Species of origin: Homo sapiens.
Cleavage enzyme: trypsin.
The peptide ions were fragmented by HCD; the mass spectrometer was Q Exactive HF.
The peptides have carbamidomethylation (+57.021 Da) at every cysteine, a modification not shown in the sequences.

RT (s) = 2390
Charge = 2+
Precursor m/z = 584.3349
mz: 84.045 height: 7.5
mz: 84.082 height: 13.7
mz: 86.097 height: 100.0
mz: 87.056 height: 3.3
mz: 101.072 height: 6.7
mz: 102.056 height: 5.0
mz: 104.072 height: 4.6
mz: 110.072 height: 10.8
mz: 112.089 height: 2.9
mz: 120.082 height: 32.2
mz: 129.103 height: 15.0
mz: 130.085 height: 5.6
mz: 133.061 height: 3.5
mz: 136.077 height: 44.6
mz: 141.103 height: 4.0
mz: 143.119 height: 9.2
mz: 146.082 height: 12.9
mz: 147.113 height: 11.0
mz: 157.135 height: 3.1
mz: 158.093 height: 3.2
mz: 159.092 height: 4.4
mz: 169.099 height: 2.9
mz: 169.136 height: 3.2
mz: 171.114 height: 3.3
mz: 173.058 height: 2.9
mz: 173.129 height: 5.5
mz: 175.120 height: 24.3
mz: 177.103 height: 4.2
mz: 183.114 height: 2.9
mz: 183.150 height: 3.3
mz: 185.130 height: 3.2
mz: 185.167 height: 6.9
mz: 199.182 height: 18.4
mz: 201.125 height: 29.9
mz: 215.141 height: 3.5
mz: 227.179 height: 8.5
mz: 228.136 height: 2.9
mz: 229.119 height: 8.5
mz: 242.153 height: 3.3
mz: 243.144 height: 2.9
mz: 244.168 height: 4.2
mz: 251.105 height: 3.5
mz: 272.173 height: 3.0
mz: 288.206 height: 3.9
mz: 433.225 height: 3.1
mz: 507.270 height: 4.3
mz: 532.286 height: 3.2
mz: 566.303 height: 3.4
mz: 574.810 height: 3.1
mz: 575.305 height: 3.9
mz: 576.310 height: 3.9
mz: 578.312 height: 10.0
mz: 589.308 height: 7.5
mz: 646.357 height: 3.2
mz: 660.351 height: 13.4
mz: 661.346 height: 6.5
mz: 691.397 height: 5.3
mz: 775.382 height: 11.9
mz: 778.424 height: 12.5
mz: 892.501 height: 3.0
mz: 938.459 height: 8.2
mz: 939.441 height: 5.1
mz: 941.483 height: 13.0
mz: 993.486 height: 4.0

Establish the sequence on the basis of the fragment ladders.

A precursor at m/z 584.3349 with charge 2+ means a neutral mass of 1166.655 Da.

Series: y; read from: C-terminus; start: water plus a proton (19.018):
y1 175.120: +156.102 = R
y ion 507.270: +332.150 = an open gap
y ion 578.312: +71.042 = A
y ion 691.397: +113.085 = L/I
y ion 778.424: +87.027 = S
y ion 941.483: +163.059 = Y
Whole peptide (MH+) minus the last y ion: 226.18 = a mass that would fit L/I + L/I

Combined: [226.18]YSLA[332.150]R. These steps give only the mass of each gap. Read L as L or I.

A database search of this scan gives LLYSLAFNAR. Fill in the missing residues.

226.18 = LL (calculated 226.168)
332.150 = FNA (calculated 332.148)
Whole peptide: calculated 1166.645 Da, measured 1166.655.

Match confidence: 0.99
Fragment assignments:
86.097  immonium L/I
136.077  immonium Y
120.082  immonium F
201.125  int(SL)
175.120  y_1
199.182  a_2
941.483  y_8
778.424  y_7
578.312  y_5
227.179  b_2
173.129  int(SL-CO)
691.397  y_6
507.270  y_4
251.105  int(YS)
87.056  immonium N
158.093  y_1-NH3
185.130  int(LA)
157.135  int(LA-CO)
112.089  immonium R-NH3
183.114  int(SL-H2O)